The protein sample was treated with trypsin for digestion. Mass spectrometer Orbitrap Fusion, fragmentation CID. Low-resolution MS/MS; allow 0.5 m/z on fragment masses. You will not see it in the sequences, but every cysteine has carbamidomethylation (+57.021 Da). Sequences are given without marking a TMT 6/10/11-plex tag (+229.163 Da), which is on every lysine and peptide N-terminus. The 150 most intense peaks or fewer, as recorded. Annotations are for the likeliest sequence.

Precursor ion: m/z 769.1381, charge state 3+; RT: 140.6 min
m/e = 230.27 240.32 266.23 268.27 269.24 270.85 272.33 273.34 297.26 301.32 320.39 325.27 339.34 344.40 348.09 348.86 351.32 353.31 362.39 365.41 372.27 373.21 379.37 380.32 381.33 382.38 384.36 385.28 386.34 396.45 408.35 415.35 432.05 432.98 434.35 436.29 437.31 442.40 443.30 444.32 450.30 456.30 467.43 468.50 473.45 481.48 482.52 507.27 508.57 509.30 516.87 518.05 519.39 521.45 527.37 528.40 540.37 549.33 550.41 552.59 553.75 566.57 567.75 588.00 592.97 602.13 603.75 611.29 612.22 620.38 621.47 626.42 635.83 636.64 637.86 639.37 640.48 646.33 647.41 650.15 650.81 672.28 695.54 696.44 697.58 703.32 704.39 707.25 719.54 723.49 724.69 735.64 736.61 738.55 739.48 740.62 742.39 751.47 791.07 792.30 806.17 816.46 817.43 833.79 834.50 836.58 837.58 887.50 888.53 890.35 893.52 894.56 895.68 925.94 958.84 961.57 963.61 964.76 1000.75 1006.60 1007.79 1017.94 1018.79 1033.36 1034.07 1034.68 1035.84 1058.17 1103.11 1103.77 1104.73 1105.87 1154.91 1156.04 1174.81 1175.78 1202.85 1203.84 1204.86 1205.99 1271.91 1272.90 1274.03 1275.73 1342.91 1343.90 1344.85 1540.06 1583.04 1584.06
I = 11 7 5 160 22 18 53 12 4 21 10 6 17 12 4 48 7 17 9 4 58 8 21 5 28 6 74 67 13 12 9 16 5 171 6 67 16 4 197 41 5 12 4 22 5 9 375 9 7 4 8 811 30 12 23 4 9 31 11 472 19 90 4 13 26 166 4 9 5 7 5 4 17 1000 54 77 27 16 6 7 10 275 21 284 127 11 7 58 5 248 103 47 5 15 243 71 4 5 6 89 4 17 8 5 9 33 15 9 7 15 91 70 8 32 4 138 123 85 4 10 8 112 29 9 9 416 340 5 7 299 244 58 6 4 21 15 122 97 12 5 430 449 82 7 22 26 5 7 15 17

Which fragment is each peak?
y2 at 272.33; b1 at 301.32; b2 at 372.27; b2 13C at 373.21; b8²⁺ at 432.98; b3 at 443.30; b3 13C at 444.32; b9²⁺ at 482.52; b10²⁺ at 518.05; y5 at 527.37; y5 13C at 528.40; y11²⁺ at 552.59; b11²⁺ at 566.57; b12-H2O²⁺ at 592.97; b12²⁺ at 602.13; y13²⁺ at 636.64; b5 at 639.37; b5 13C at 640.48; y14²⁺ at 672.28; b6 at 696.44; b6 13C at 697.58; b14²⁺ at 707.25; y7 at 723.49; b15²⁺ at 735.64; a7 at 739.48; b16²⁺ at 792.30; y8 at 836.58; y8 13C at 837.58; y9 at 893.52; b20²⁺ at 961.57; b9 at 963.61; b9 13C at 964.76; b21²⁺ at 1017.94; b10 at 1034.68; b10 13C at 1035.84; y11 at 1103.77; y11 13C at 1104.73; y12 at 1174.81; y12 13C at 1175.78; b12 at 1202.85; b12 13C at 1203.84; y13 at 1271.91; y14 at 1342.91

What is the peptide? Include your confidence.
AAAPVGAPVAPAPIGLPVAALPR
Assignment confidence: almost certain

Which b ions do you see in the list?
b1, b2, b3, b5, b6, b8, b9, b10, b11, b12, b14, b15, b16, b20 and b21.